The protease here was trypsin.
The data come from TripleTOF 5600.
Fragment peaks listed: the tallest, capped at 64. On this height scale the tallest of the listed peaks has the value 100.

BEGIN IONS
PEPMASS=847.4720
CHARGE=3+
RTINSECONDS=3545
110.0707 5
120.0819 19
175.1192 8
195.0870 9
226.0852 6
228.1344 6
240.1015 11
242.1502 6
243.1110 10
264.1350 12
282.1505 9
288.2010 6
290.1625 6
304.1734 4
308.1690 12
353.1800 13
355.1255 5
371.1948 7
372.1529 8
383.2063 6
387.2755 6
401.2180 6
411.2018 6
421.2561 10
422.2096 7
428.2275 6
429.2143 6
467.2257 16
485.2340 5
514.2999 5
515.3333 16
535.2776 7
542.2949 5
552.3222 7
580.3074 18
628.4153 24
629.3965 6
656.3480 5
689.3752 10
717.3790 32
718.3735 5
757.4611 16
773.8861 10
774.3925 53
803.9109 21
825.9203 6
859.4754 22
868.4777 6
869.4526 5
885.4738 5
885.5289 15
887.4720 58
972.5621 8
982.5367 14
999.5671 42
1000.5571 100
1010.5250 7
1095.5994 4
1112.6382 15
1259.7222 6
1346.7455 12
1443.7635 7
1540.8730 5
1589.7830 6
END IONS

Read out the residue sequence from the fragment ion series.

The precursor has m/z 847.4720 and charge 3+, which gives a neutral mass of 2539.394 Da.

The y ladder begins at 19.018 (water plus a proton) and is read from the C-terminus:
y1 175.1192: +156.1014 = R
y2 288.2010: +113.0818 = L/I
y3 387.2755: +99.0745 = V
y4 515.3333: +128.0578 = Q
y5 628.4153: +113.0820 = L/I
y6 757.4611: +129.0458 = E
y7 885.5289: +128.0678 = Q
y8 999.5671: +114.0382 = N
y9 1112.6382: +113.0711 = L/I
y10 1259.7222: +147.0840 = F
y11 1346.7455: +87.0233 = S
MH+ - last y ion: 1193.66 = a gap that this step does not resolve

Reading the b ions from the N-terminus, with a proton (1.007) as the start:
b(n) 240.1015: +239.0942 = a gap that this step does not resolve
b(n) 353.1800: +113.0785 = L/I
b(n) 467.2257: +114.0457 = N
b(n) 580.3074: +113.0817 = L/I
b(n) 717.3790: +137.0716 = H
b(n) 774.3925: +57.0135 = G
b(n) 887.4720: +113.0795 = L/I
b(n) 1000.5571: +113.0851 = L/I

b 1000.5571 plus y 1346.7455 differs from the neutral mass plus two protons by 194.11 = a mass that would fit P + P

What the steps support is <gap 239.0942>LNLHGLL<gap 194.11>SFLNQELQVLR; they leave the rest open. Each L may be isoleucine.

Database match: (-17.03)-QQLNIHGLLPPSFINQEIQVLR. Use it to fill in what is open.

(-17.03)-QQ accounts for the 239.0942 gap (calc. 239.091).
PP accounts for the 194.11 gap (calc. 194.106).
Calculated mass 2539.391 Da; observed 2539.394 Da.

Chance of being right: 99%
Fragment matches:
imm(H)	110.0707
imm(F)	120.0819
y1	175.1192
internal HG	195.0870
internal LN	228.1344
b2	240.1015
internal QL	242.1502
internal NQ	243.1110
y2	288.2010
b3	353.1800
internal QEI	371.1948
internal NQE	372.1529
y3	387.2755
internal IHGL	421.2561
internal PPSF	429.2143
b4	467.2257
internal INQE	485.2340
y4	515.3333
internal PPSFI	542.2949
b5	580.3074
y5	628.4153
a6	689.3752
b6	717.3790
y6	757.4611
b7	774.3925
a8	859.4754
y7-NH3	868.4777
b8-H2O	869.4526
y7	885.5289
b8	887.4720
a9	972.5621
b9-H2O	982.5367
y8	999.5671
b9	1000.5571
y9-NH3	1095.5994
y9	1112.6382
y10	1259.7222
y11	1346.7455
y13	1540.8730